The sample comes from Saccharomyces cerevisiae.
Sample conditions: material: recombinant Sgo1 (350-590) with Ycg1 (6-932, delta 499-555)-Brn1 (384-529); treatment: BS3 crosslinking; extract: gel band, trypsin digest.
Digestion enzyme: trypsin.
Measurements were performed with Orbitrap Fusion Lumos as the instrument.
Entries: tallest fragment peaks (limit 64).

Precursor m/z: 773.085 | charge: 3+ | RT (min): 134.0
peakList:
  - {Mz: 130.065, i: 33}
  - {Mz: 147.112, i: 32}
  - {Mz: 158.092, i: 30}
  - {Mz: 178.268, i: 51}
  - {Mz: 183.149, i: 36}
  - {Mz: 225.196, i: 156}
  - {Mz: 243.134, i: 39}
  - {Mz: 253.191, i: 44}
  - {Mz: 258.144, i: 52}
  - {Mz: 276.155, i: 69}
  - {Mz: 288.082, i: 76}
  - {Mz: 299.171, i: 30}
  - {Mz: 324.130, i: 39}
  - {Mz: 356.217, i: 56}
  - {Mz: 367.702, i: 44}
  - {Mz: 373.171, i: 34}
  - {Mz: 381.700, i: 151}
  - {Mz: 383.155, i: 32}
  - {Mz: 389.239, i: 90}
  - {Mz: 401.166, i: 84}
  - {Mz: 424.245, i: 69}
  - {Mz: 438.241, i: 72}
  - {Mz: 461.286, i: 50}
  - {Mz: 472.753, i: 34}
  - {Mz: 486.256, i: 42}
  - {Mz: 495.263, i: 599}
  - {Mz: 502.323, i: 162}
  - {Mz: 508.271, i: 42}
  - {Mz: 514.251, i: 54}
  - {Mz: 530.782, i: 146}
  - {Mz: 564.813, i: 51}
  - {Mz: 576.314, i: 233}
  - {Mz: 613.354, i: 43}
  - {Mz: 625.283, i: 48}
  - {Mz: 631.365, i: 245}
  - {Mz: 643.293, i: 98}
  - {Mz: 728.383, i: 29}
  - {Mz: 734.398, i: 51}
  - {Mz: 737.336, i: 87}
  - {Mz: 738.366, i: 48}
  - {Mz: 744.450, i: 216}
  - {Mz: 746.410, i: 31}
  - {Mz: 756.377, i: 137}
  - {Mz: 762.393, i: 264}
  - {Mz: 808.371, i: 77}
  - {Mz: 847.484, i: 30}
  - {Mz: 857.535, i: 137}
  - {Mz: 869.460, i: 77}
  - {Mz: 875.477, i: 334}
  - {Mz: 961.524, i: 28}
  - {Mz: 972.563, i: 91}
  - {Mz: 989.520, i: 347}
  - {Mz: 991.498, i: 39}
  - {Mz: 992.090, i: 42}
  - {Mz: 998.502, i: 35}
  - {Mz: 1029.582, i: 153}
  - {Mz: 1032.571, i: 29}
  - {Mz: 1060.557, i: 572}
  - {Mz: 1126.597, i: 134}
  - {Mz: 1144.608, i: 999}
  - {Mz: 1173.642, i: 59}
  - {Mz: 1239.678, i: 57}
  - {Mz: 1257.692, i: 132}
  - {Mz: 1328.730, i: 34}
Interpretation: [+26.0157]-LIAHDWLNALDGDLIELLEK (prob. 0.85)
Mods: an acetaldehyde adduct on the N-terminus; Calculated mass: 2316.2365 Da; Backbone bonds with an ion: 17 of 19; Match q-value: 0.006; Species: Saccharomyces cerevisiae
Peaks accounted for: 147.112 [y1+]; 276.155 [y2+]; 389.239 [y3+]; 502.323 [y4+]; 631.365 [y5+]; 744.450 [y6+]; 857.535 [y7+]; 972.563 [y8+]; 1029.582 [y9+]; 1144.608 [y10+]; 1257.692 [y11+]; 1328.730 [y12+]; 253.191 [b2+]; 461.286 [b4+]; 576.314 [b5+]; 762.393 [b6+]; 381.700 [b6++]; 875.477 [b7+]; 438.241 [b7++]; 989.520 [b8+]; 495.263 [b8++]; 1060.557 [b9+]; 530.782 [b9++]; 1173.642 [b10+]; 258.144 [y2-H2O+]; 613.354 [y5-H2O+]; 1126.597 [y10-H2O+]; 1239.678 [y11-H2O+]; 486.256 [b8-H2O++]; 225.196 [a2+]; 734.398 [a6+]; 847.484 [a7+]; 961.524 [a8+]; 243.134 [internal IE]; 288.082 [internal DGD]; 299.171 [internal LNA]; 324.130 [internal AHD]; 356.217 [internal LIE]; 401.166 [internal LDGD]